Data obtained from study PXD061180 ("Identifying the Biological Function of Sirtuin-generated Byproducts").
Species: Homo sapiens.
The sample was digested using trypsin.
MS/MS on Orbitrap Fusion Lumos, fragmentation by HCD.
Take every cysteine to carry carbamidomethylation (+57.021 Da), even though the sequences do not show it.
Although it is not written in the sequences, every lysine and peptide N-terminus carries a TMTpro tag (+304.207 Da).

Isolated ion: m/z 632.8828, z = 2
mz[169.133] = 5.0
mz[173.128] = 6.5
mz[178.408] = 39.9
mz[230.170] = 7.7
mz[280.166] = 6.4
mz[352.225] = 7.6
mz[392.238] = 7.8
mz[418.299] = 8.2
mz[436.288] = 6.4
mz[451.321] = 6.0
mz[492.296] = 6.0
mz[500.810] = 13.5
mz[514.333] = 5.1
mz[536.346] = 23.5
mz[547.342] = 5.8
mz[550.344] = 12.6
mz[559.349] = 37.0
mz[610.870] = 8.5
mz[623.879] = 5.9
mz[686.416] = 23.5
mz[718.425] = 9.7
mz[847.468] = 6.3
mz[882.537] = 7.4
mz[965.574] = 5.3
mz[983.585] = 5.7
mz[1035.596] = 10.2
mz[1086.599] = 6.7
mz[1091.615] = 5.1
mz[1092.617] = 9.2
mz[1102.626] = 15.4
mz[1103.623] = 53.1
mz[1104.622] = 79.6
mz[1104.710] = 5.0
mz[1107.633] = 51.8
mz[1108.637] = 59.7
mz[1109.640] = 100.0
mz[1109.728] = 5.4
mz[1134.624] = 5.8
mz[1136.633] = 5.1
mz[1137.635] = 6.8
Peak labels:
718.425,y6
847.468,y7
418.299,b1
547.342,b2
500.810,b6 2+
550.344,b7 2+
686.416,b3-NH3
392.238,b4-NH3 2+
882.537,b5-NH3
983.585,b6-NH3
492.296,b6-NH3 2+
623.879,precursor-H2O 2+
Ranked matches:
1. IERPVTVF [98%]
Chemical formula: C53[13C]7H98N12[15N]2O15 | Monoisotopic mass: 1263.7512 Da | Precursor mass error: -0.1 ppm | Cleavages seen: 4 of 7 | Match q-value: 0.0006 | Protein: Nuclear factor NF-kappa-B p100 subunit (NFKB2, Q00653) | Protein positions: 299-306 | Precursor neutral mass: 1263.751 Da | Stretches of unproven order: R3-T6